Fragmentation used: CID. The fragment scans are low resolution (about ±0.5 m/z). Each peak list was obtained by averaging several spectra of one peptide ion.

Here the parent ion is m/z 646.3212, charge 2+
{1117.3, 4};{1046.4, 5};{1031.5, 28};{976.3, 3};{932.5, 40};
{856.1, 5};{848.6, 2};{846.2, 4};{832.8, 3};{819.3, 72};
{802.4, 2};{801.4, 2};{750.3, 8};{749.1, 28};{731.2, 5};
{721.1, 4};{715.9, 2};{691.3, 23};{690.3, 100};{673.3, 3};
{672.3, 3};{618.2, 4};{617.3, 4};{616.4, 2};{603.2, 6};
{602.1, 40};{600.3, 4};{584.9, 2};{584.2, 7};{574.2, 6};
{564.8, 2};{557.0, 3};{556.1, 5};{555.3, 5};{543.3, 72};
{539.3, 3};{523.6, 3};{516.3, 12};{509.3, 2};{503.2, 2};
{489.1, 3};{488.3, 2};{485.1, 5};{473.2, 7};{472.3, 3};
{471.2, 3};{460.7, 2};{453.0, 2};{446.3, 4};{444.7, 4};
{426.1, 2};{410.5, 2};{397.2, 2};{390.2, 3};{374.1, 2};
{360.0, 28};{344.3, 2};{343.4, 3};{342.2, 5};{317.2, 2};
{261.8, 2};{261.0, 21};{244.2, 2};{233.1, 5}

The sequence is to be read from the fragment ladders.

Neutral mass 1290.628 Da (precursor m/z 646.3212, 2+).

y series | from C-terminus | start H2O + H+ (19.018):
y 317.2: +298.2 = a gap of unknown composition
y 446.3: +129.1 = E
y 543.3: +97.0 = P
y 690.3: +147.0 = F
y 819.3: +129.0 = E
y 932.5: +113.2 = L/I
y 1031.5: +99.0 = V
From: last y ion; to: whole peptide (MH+); difference: 260.1 = a gap consistent with E + M, or F + L/I, or L/I + M(+15.99), or P + Y

Stepping through the b ions from the N-terminus, beginning from a proton (1.007):
b2 261.0: +260.0 = a gap consistent with E + M, or F + L/I, or L/I + M(+15.99), or P + Y
b3 360.0: +99.0 = V
b4 473.2: +113.2 = L/I
b5 602.1: +128.9 = E
b6 749.1: +147.0 = F
b7 846.2: +97.1 = P
b9 1046.4: +200.2 = a gap consistent with A + E, or C + P, or L/I + S, or T + V
b10 1117.3: +70.9 = A
Gap from the last b ion to MH+ - H2O: 156.3 = R

From b 1046.4, y 317.2 and the neutral mass: 71.0 = A

The steps fix [260.0]VLEFPEAAR, where a mass stands for residues that they leave open. L = Leu or Ile.

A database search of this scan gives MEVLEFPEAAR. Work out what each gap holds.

260.0 = ME (calculated 260.083)
The whole peptide comes to 1290.628 Da, against 1290.628 measured.

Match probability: 0.99
Labelled peaks:
y3	317.2
y4	446.3
y5	543.3
y6	690.3
y7	819.3
y8	932.5
y9	1031.5
y9++	516.3
b2	261.0
b3	360.0
b4	473.2
b5	602.1
b6	749.1
b7	846.2
b9	1046.4
b10	1117.3
y6-H2O	672.3
b3-H2O	342.2
b5-H2O	584.2
b6-H2O	731.2
a2	233.1
a5	574.2
b5 13C	603.2
y6 13C	691.3